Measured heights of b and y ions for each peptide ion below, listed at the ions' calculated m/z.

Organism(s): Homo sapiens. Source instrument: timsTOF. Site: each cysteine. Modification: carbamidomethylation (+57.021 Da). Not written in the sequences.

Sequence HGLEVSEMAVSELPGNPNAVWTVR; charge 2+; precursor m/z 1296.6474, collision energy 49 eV
> [954.435,49%] "b9"
> [1053.503,100%] "b10"
> [1140.535,64%] "b11"
> [1210.633,71%] "y11"
> [1269.578,70%] "b12"
> [1539.791,39%] "y14"

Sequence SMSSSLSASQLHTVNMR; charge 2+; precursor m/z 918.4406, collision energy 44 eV
> [306.159,57%] "y2"
> [420.202,100%] "y3"
> [480.176,23%] "b5"
> [519.271,46%] "y4"
> [593.260,60%] "b6"
> [620.318,74%] "y5"
> [751.329,32%] "b8"
> [757.377,32%] "y6"
> [838.361,51%] "b9"
> [870.461,47%] "y7"
> [998.520,62%] "y8"
> [1085.552,28%] "y9"
> [1156.589,65%] "y10"
> [1216.563,31%] "b12"
> [1243.621,30%] "y11"
> [1416.679,59%] "b14"

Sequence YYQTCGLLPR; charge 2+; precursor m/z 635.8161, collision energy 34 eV
> [272.172,49%] "y2"
> [385.256,41%] "y3"
> [455.193,44%] "b3"
> [555.361,66%] "y5"
> [715.392,33%] "y6"
> [773.292,78%] "b6"
> [816.440,88%] "y7"
> [886.376,34%] "b7"
> [944.498,100%] "y8"

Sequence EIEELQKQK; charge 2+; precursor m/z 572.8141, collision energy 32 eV
> [243.134,14%] "b2"
> [275.171,19%] "y2"
> [372.177,10%] "b3"
> [501.219,26%] "b4"
> [531.325,75%] "y4"
> [614.303,11%] "b5"
> [644.409,59%] "y5"
> [773.452,41%] "y6"
> [902.494,100%] "y7"
> [998.515,20%] "b8"

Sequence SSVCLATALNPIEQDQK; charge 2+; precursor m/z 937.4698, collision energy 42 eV
> [390.198,34%] "y3"
> [547.254,40%] "b5"
> [618.292,44%] "b6"
> [647.299,41%] "y5"
> [790.376,25%] "b8"
> [857.436,32%] "y7"
> [971.479,81%] "y8"
> [1017.503,44%] "b10"
> [1084.563,26%] "y9"
> [1227.640,52%] "b12"
> [1256.648,19%] "y11"
> [1327.685,100%] "y12"

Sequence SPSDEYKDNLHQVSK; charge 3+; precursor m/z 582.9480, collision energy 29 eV
> [234.145,22%] "y2"
> [272.124,16%] "b3"
> [299.669,24%] "y5(2+)"
> [333.213,10%] "y3"
> [387.151,23%] "b4"
> [404.180,15%] "b7(2+)"
> [413.233,16%] "y7(2+)"
> [461.272,10%] "y4"
> [461.693,14%] "b8(2+)"
> [470.746,16%] "y8(2+)"
> [516.194,8%] "b5"
> [518.715,15%] "b9(2+)"
> [534.793,22%] "y9(2+)"
> [575.257,27%] "b10(2+)"
> [598.331,9%] "y5"
> [616.325,13%] "y10(2+)"
> [643.786,15%] "b11(2+)"
> [679.257,16%] "b6"
> [680.846,17%] "y11(2+)"
> [707.815,26%] "b12(2+)"
> [711.415,10%] "y6"
> [738.360,23%] "y12(2+)"
> [757.350,7%] "b13(2+)"
> [781.876,100%] "y13(2+)"
> [800.866,15%] "b14(2+)"
> [825.458,12%] "y7"
> [830.402,13%] "y14(2+)"
> [922.379,10%] "b8"
> [940.485,5%] "y8"
> [1068.580,9%] "y9"
> [1149.506,8%] "b10"
> [1231.643,9%] "y10"

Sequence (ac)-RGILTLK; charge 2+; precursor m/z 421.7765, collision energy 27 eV
> [256.140,8%] "b2"
> [260.197,22%] "y2"
> [361.245,33%] "y3"
> [369.224,7%] "b3"
> [474.329,20%] "y4"
> [482.309,40%] "b4"
> [583.356,100%] "b5"
> [587.413,8%] "y5"
> [644.434,30%] "y6"
> [696.440,52%] "b6"